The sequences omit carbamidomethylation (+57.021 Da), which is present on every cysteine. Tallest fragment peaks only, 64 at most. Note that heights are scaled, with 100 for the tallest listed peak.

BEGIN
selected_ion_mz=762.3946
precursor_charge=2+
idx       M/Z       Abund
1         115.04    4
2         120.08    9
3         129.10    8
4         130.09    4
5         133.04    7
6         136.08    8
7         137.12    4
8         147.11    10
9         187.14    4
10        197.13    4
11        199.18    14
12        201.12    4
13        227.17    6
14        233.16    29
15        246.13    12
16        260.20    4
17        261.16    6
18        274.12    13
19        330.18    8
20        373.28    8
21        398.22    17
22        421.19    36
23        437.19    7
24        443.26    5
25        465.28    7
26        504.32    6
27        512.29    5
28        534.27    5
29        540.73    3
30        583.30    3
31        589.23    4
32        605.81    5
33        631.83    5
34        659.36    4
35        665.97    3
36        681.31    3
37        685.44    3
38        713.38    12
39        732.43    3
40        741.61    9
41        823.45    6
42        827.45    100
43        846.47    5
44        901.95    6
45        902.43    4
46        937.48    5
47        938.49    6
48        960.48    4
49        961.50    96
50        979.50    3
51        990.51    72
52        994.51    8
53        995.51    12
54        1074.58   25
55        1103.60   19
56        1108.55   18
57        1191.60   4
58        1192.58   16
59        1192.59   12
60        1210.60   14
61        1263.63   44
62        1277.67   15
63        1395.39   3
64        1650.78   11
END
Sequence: FICIYPAYLNNK(+8)
Est. probability: 0.80
Alternatives: none in contention
Precursor neutral mass: 1522.775 Da
Assigned peaks: 659.36 y5; 827.45 y7; 990.51 y8; 1103.60 y9; 1263.63 y10; 261.16 b2; 421.19 b3; 534.27 b4; 137.12 y1-H2O; 233.16 a2; 246.13 internal IC-CO; 274.12 internal IC; 437.19 internal CIY; 120.08 imm F; 133.04 imm C(cam); 136.08 imm Y

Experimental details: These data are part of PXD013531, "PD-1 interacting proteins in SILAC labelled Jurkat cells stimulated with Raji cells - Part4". Taxonomy: Homo sapiens. Sample conditions: strain: Jurkat T cells with heavy-labelled Raji B cells; material: PD-1-OST affinity-purified complexes from cell lysate; extract: Strep-Tactin affinity purification. The digest was prepared with trypsin. Instrument = Orbitrap Fusion Lumos. These are deconvoluted peaks, so an ion of higher charge, the precursor included, can appear at its 1+ m/z.